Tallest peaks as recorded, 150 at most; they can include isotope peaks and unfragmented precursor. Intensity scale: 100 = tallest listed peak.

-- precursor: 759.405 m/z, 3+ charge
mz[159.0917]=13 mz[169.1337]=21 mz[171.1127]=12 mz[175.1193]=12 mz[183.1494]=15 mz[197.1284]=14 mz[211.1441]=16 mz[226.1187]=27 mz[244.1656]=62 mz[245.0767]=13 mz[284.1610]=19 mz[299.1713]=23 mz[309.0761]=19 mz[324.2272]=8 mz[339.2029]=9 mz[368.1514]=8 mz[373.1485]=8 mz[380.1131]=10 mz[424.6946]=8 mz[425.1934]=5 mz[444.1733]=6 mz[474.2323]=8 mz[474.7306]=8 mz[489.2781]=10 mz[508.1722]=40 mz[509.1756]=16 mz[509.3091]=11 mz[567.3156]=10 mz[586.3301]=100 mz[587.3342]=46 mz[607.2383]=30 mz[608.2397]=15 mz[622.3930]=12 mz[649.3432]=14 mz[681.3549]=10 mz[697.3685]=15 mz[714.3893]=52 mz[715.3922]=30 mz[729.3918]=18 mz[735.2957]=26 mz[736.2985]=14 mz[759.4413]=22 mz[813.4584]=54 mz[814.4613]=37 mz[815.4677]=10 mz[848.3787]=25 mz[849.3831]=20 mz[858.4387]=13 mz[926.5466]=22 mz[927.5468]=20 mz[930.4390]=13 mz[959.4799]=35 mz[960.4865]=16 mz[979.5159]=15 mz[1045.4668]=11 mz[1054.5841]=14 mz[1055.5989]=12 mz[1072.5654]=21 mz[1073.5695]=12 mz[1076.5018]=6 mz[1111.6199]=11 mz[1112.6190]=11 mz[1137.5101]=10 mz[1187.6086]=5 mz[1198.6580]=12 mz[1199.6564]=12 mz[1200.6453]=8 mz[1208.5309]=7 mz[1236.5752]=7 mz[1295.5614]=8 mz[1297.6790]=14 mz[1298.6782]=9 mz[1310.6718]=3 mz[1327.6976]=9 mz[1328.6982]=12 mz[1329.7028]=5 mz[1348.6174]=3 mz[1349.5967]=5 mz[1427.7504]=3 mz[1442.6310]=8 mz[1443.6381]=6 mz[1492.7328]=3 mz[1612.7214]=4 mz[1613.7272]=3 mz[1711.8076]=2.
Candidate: LGQPLLNENPQLTEGWEIPK (prob. 99%)
Chemical formula: C103H162N26O32
Backbone bonds with an ion: 10 of 19
Species: Mus musculus
Observed mass: 2275.193 Da
Order taken from the database: L1-G2, P4-L5, N7-N9, P10-Q11, G15-I18, P19-K20
Annotation:
244.1656: y(2)
729.3918: y(6)
858.4387: y(7)
959.4799: y(8)
1072.5654: y(9)
1297.6790: y(11)
649.3432: y(11)^2
171.1127: b(2)
299.1713: b(3)
509.3091: b(5)
622.3930: b(6)
979.5159: b(9)
1187.6086: b(11)-NH3
324.2272: int PLL
339.2029: int QPL
373.1485: int EGW
567.3156: int PLLNE
681.3549: int PLLNEN
159.0917: imm(W)
960.4865: y(8) iso1
1073.5695: y(9) iso1
1298.6782: y(11) iso1

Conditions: Sample source (organism): Mus musculus. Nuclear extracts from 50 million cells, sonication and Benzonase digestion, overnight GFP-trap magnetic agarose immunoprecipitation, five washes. Recorded for this sample: material: nuclear extract; extract: GFP-trap immunoprecipitate. Proteolytic enzyme: trypsin. Precursors were fragmented using HCD; instrument: Q Exactive HF-X.